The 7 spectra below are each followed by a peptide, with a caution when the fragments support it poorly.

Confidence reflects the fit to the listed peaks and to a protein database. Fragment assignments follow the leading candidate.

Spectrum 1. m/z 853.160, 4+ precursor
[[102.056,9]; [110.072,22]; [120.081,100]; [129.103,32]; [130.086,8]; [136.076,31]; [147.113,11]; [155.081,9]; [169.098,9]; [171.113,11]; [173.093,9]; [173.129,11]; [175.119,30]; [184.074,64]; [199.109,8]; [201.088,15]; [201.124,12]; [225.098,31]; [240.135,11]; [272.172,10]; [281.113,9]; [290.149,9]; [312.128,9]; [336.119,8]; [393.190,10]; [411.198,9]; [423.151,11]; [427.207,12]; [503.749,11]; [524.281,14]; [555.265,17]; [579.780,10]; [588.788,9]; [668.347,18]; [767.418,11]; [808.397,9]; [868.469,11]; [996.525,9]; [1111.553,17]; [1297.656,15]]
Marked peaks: nothing assigned
Call: not identified
Precursor neutral mass: 3408.611 Da

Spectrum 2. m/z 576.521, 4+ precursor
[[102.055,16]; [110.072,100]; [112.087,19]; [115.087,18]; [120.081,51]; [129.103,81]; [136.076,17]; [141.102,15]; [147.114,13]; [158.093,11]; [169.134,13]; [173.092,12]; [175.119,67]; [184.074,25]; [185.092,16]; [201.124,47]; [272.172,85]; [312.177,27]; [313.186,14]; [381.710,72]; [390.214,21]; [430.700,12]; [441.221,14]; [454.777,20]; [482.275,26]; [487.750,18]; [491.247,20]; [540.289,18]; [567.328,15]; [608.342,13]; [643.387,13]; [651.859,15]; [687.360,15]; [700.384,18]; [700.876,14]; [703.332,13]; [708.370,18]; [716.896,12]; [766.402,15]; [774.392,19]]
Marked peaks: 175.119 is y1 | 272.172 is y2 | 430.700 is y6 2+ | 158.093 is y1-NH3 | 313.186 is y5-H3PO4 2+ | 381.710 is y6-H3PO4 2+ | 487.750 is y8-H3PO4 2+ | 608.342 is y10-H3PO4 2+ | 651.859 is y11-H3PO4 2+ | 700.384 is y12-H3PO4 2+ | 482.275 is b4-H3PO4 | 708.370 is b6-H3PO4 | 567.328 is b10-H3PO4 2+ | 185.092 is internal PS | 102.055 is imm. E | 110.072 is imm. H | 112.087 is imm. R-NH3 | 700.876 is y12-H3PO4 2+ isotope
Call: LERT[Phospho]PEPSKLPDHRQS[Phospho]PR
Match probability: 0.98
Also possible: n/a
Elemental formula: C91H153N31O35P2
Precursor neutral mass: 2302.055 Da

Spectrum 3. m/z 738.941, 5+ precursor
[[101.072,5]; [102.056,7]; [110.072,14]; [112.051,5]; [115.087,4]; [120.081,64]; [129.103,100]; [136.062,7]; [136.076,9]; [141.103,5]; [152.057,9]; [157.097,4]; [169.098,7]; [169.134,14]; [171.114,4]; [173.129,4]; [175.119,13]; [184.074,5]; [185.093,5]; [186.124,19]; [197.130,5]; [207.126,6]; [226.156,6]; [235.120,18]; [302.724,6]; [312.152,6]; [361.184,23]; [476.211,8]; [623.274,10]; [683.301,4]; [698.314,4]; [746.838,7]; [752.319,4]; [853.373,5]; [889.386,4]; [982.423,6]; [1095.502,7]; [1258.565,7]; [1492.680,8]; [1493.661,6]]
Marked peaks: nothing assigned
Call: no confident match
Precursor neutral mass: 3689.669 Da

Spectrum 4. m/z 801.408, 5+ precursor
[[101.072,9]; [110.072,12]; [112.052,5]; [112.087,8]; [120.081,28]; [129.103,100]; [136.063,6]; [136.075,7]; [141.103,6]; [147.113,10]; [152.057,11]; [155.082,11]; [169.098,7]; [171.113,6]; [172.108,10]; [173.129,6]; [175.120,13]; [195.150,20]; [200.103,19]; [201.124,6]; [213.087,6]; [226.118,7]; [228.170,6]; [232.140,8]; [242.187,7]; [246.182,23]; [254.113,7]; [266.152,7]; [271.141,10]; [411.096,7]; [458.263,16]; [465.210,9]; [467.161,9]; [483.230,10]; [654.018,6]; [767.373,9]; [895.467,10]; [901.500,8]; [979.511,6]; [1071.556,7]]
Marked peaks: nothing assigned
Call: not identified
Precursor neutral mass: 4002.004 Da

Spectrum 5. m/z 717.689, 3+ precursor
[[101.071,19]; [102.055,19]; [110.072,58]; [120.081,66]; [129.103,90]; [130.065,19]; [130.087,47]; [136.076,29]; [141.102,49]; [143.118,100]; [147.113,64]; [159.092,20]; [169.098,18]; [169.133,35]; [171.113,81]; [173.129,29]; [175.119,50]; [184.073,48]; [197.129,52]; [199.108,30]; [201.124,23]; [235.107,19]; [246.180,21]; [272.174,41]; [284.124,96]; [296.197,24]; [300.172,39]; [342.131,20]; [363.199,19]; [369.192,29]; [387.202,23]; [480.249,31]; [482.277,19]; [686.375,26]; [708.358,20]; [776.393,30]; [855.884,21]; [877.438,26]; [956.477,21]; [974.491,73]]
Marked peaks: nothing assigned
Call: no peptide assigned
Precursor neutral mass: 2150.045 Da

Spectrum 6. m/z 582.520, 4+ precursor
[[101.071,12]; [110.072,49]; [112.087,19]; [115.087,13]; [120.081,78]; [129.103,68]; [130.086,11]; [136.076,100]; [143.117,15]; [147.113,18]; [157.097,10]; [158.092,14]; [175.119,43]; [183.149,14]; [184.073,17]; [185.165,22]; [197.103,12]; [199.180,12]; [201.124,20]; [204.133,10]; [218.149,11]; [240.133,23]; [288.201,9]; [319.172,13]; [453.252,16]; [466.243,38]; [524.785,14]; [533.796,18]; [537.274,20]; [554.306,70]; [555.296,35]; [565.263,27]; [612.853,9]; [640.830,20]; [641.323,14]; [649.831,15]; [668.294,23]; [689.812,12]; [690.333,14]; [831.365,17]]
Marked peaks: nothing assigned
Call: no peptide assigned
Precursor neutral mass: 2326.051 Da

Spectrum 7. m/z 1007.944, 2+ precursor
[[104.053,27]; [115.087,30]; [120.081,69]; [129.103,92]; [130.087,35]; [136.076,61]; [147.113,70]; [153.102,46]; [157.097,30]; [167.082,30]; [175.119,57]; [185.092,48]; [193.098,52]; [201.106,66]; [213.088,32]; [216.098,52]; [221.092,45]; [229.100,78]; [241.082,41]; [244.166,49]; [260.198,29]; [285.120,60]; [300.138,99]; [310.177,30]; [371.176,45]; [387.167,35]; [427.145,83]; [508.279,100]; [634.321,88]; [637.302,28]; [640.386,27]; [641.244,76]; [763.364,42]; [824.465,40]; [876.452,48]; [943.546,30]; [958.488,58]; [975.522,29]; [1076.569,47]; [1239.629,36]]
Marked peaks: 147.113 is y1 | 310.177 is y2 | 508.279 is y4 | 221.092 is b2 | 129.103 is y1-H2O | 130.087 is y1-NH3 | 634.321 is y6-H3PO4 | 763.364 is y7-H3PO4 | 876.452 is y8-H3PO4 | 975.522 is y9-H3PO4 | 1076.569 is y10-H3PO4 | 1239.629 is y11-H3PO4 | 387.167 is b4-H2O | 193.098 is a2 | 300.138 is internal PMA | 371.176 is internal PMAA | 104.053 is imm. M | 136.076 is imm. Y
Call: GYSPMAAYTVIEGS[Phospho]PTYK
Match probability: 0.99
Also possible: n/a
Elemental formula: C88H132N19O31PS
Precursor neutral mass: 2013.873 Da

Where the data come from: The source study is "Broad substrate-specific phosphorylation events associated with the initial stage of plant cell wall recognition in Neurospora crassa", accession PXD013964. In terms of species, the sample is from Neurospora crassa. Tandem mass spectra were obtained on Q Exactive.